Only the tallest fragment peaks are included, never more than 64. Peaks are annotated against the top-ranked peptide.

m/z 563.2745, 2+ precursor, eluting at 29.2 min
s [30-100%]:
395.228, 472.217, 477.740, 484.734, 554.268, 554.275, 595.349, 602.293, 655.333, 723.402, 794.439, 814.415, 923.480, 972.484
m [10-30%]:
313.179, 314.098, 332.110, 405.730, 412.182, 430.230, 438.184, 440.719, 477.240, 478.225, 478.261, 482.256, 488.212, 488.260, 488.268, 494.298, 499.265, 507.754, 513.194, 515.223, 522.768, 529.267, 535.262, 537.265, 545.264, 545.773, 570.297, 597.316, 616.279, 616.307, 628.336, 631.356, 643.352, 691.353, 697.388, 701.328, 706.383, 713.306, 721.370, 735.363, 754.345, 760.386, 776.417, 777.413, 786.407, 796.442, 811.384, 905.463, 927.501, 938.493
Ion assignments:
mz,ion
314.098,b3-H2O
332.110,b3
395.228,y3
494.298,y4
513.194,b5-H2O
554.268,prec-H2O^2
595.349,y5
706.383,y6-NH3
713.306,b7-H2O
723.402,y6
776.417,y7-H2O
777.413,y7-NH3
794.439,y7
905.463,y8-H2O
923.480,y8
Possible sequences:
  DSEAQTVFTK | 99%
Modified residues: none
Theoretical neutral mass: 1124.5350 Da
Intensity explained: 35%
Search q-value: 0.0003
Neutral mass: 1124.534 Da

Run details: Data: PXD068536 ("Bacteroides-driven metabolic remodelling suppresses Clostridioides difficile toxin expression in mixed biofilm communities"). Sample source (organism): Phocaeicola dorei CL02T00C15. The study asks how Bacteroides species change Clostridioides difficile toxin expression in mixed biofilms. Proteomics compares Phocaeicola (Bacteroides) dorei biofilms grown alone with biofilms co-cultured with C. difficile, three biological replicates each. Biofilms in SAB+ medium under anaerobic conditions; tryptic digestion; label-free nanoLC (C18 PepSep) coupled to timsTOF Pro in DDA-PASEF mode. Recorded for this sample: strain: CL02T00C15; medium: SAB+ broth. Protease for the digest: trypsin. MS/MS acquired on timsTOF Pro.